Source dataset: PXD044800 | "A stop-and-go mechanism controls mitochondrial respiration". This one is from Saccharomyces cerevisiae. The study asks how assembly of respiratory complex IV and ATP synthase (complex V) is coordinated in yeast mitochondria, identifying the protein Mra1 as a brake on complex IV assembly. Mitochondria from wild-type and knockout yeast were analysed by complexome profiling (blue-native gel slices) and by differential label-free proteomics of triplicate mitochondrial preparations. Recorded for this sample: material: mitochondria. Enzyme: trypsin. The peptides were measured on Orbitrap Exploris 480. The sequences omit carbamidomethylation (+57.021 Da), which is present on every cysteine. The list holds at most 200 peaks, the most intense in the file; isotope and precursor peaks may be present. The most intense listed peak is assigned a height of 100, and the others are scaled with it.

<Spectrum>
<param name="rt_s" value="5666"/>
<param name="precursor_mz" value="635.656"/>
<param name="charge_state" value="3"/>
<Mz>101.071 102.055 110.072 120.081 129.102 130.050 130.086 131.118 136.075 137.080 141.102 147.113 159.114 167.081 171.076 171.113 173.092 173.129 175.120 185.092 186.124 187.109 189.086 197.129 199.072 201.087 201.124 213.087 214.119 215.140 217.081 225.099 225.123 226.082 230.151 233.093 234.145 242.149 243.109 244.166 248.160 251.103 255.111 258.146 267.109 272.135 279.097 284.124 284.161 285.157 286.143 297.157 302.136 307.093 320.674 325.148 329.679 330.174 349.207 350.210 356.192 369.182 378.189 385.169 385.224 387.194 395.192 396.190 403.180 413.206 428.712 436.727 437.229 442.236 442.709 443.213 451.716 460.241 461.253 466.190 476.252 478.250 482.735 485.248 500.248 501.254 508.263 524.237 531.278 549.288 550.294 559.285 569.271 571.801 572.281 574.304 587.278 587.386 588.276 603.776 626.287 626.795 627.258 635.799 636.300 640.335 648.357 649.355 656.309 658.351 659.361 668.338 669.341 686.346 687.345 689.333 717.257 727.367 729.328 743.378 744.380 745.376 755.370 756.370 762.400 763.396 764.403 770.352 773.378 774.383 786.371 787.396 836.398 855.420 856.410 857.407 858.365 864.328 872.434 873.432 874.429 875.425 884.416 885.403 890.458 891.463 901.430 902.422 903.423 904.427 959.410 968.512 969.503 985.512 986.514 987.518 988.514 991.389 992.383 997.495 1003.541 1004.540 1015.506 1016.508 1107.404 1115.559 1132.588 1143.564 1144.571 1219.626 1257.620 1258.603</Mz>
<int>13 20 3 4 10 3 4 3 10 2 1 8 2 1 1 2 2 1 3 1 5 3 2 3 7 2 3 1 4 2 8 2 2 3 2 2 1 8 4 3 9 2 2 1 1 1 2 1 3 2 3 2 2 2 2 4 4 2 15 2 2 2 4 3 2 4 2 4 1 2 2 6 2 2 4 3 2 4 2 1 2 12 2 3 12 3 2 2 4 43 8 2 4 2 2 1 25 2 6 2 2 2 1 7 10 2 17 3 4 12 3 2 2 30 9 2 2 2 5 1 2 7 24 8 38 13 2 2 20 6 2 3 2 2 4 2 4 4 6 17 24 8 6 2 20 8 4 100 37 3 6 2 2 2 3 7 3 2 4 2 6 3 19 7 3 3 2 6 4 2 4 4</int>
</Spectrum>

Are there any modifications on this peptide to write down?
Yes, modified as follows: deamidation on Q8.

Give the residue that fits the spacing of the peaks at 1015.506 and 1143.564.
The gap equals 128.058 and corresponds to glutamine (Q), which has a residue mass of 128.059.

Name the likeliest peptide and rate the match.
DRIDSVSQ(deam)LQNVAETTK (99%)

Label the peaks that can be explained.
101.071 (Imm-Q); 102.055 (Imm-E); 129.102 (y1-H2O); 130.086 (y1-NH3); 147.113 (y1); 159.114 (SV-CO internal); 171.113 (VA internal); 173.092 (AE-CO internal); 186.124 (NV-CO internal); 187.109 (SV internal); 189.086 (SQ(deam)-CO internal); 199.072 (SQ(deam)-H2O internal); 201.087 (AE internal); 214.119 (NV internal); 217.081 (SQ(deam) internal); 230.151 (y2-H2O); 242.149 (LQ internal); 243.109 (QN internal); 248.160 (y2); 255.111 (b2-NH3); 272.135 (b2); 284.124 (DSV-H2O internal); 285.157 (NVA internal); 302.136 (DSV internal); 349.207 (y3); 350.210 (y3 isotope); 356.192 (LQN internal); 378.189 (b7-H2O(2+)); 385.224 (b3); 387.194 (b7(2+)); 403.180 (SVSQ(deam) internal); 436.727 (y8-H2O(2+)); 437.229 (y8-H2O(2+) isotope); 442.709 (b8-H2O(2+)); 443.213 (b8-H2O(2+) isotope); 451.716 (b8(2+)); 460.241 (y4-H2O); 478.250 (y4); 500.248 (b4); 501.254 (b4 isotope); 531.278 (y5-H2O); 549.288 (y5); 550.294 (y5 isotope); 559.285 (a5); 569.271 (b5-H2O); 572.281 (b10(2+)); 587.278 (b5); 588.276 (b5 isotope); 648.357 (y6); 649.355 (y6 isotope); 658.351 (a6); 668.338 (b6-H2O); 686.346 (b6); 687.345 (b6 isotope); 745.376 (y7-NH3); 755.370 (b7-H2O); 756.370 (b7-H2O isotope); 762.400 (y7); 763.396 (y7 isotope); 764.403 (y7 2nd isotope); 773.378 (b7); 774.383 (b7 isotope); 873.432 (y8-NH3); 874.429 (a8); 875.425 (a8 isotope); 884.416 (b8-H2O); 890.458 (y8); 891.463 (y8 isotope); 902.422 (b8); 903.423 (b8 isotope); 904.427 (b8 2nd isotope); 986.514 (y9-NH3); 997.495 (b9-H2O); 1003.541 (y9); 1004.540 (y9 isotope); 1015.506 (b9); 1016.508 (b9 isotope); 1115.559 (y10-NH3); 1132.588 (y10); 1143.564 (b10); 1144.571 (b10 isotope); 1219.626 (y11)